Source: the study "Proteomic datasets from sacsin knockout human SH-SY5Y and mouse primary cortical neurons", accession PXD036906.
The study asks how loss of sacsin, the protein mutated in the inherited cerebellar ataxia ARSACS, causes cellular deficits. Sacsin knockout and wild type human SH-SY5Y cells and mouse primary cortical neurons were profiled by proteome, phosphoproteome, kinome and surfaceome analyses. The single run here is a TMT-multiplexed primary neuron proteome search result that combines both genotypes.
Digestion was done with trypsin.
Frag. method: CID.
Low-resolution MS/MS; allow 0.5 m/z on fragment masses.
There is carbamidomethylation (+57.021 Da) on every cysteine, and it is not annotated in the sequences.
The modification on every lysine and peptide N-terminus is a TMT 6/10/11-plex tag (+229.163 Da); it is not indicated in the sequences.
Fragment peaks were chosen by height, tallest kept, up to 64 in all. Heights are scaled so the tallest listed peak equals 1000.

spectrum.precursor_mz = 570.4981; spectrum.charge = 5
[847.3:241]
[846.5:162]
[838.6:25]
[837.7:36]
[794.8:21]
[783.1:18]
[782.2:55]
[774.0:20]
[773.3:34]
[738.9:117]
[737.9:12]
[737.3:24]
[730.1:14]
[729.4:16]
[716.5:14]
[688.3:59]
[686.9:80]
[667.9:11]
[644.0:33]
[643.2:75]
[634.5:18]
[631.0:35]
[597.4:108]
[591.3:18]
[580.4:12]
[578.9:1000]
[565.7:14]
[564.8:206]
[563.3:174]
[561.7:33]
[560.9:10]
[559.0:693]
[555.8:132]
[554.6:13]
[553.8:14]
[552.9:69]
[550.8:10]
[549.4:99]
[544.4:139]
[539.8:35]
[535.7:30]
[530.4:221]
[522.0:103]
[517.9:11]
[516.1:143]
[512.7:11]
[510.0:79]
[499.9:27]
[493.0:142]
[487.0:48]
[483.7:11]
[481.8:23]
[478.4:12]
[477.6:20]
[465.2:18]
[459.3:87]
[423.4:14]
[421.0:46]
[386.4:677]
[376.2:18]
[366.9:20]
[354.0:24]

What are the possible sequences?
1. NRDFVHFDDTSEPPTETVRK - very high, 98%

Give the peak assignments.
493.0 (b10^3), 530.4 (y7^2 or y12^3), 578.9 (y8^2), 597.4 (b3-H2O or b13^3), 686.9 (y10^2), 738.9 (b10^2), 794.8 (y12^2), 847.3 (b12^2)